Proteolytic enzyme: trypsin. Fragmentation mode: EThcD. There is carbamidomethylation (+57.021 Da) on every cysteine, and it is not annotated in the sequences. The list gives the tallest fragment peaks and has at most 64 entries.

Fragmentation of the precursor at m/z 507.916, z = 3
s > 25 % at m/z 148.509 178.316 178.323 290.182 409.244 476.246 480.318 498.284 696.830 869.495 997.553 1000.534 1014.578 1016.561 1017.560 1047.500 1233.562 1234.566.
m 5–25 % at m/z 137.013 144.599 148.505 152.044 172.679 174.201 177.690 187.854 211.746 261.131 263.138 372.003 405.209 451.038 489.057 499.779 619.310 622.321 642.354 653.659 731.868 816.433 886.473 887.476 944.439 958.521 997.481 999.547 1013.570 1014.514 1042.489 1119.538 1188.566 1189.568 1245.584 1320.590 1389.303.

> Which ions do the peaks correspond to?
290.182 [c3], 405.209 [c4], 476.246 [c5], 619.310 [z5], 696.830 [c13++], 1047.500 [z9], 1119.538 [z10+H], 1188.566 [c11], 1189.568 [c11 iso1], 1233.562 [z11], 1234.566 [z11+H], 1245.584 [c12], 1320.590 [z12]

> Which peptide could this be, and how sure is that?
1. KGSDAEPTTHFGFK [confident, 99%]